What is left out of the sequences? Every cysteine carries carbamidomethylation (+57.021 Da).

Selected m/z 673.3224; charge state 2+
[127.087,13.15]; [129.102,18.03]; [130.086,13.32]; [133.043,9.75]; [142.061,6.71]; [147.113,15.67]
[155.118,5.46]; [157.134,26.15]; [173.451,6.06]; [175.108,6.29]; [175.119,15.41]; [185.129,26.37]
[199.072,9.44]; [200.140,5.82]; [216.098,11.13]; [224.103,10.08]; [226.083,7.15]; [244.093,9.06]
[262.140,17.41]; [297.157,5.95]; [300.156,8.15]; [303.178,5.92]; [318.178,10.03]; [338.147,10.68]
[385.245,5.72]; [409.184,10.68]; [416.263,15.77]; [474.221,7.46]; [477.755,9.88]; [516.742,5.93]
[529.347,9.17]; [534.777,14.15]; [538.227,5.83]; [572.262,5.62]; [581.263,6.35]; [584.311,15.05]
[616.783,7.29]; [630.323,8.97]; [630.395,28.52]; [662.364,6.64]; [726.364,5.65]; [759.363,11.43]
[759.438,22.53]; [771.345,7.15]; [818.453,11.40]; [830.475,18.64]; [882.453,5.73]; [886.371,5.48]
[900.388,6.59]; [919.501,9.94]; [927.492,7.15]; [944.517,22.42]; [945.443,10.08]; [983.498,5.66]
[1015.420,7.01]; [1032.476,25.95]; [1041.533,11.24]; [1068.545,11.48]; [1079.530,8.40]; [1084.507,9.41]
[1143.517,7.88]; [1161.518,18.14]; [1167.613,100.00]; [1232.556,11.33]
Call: LAESWERPDDK - firm, 99%
Elemental formula: C58H88N16O21
Explained intensity: 32%
Backbone bonds with an ion: 9 of 10
Taxon: Fusobacterium nucleatum
Neutral mass: 1344.630 Da
Peptide ends: one end was not made by the enzyme
Order not fixed by the main ion series: P8-D9
What each peak is:
[127.087,13.15] unassigned; [129.102,18.03] y_1-H2O+; [130.086,13.32] y_1-NH3+; [133.043,9.75] unassigned; [142.061,6.71] unassigned; [147.113,15.67] y_1+
[155.118,5.46] unassigned; [157.134,26.15] a_2+; [173.451,6.06] unassigned; [175.108,6.29] unassigned; [175.119,15.41] unassigned; [185.129,26.37] b_2+
[199.072,9.44] unassigned; [200.140,5.82] unassigned; [216.098,11.13] unassigned; [224.103,10.08] unassigned; [226.083,7.15] unassigned; [244.093,9.06] unassigned
[262.140,17.41] y_2+; [297.157,5.95] unassigned; [300.156,8.15] unassigned; [303.178,5.92] unassigned; [318.178,10.03] unassigned; [338.147,10.68] unassigned
[385.245,5.72] unassigned; [409.184,10.68] unassigned; [416.263,15.77] unassigned; [474.221,7.46] y_4+; [477.755,9.88] unassigned; [516.742,5.93] y_8++
[529.347,9.17] unassigned; [534.777,14.15] unassigned; [538.227,5.83] unassigned; [572.262,5.62] y_9-H2O++; [581.263,6.35] y_9++; [584.311,15.05] unassigned
[616.783,7.29] y_10++; [630.323,8.97] y_5+; [630.395,28.52] unassigned; [662.364,6.64] unassigned; [726.364,5.65] unassigned; [759.363,11.43] y_6+
[759.438,22.53] unassigned; [771.345,7.15] unassigned; [818.453,11.40] unassigned; [830.475,18.64] unassigned; [882.453,5.73] unassigned; [886.371,5.48] unassigned
[900.388,6.59] unassigned; [919.501,9.94] unassigned; [927.492,7.15] unassigned; [944.517,22.42] unassigned; [945.443,10.08] y_7+; [983.498,5.66] unassigned
[1015.420,7.01] unassigned; [1032.476,25.95] y_8+; [1041.533,11.24] unassigned; [1068.545,11.48] unassigned; [1079.530,8.40] unassigned; [1084.507,9.41] b_9+
[1143.517,7.88] y_9-H2O+; [1161.518,18.14] y_9+; [1167.613,100.00] unassigned; [1232.556,11.33] y_10+

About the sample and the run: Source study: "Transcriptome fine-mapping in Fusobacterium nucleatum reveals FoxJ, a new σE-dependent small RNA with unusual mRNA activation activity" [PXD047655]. Species sampled: Fusobacterium nucleatum subsp. nucleatum ATCC 23726. Enzymatic digestion was performed using trypsin. Tandem mass spectra were obtained on Orbitrap Fusion by means of HCD fragmentation.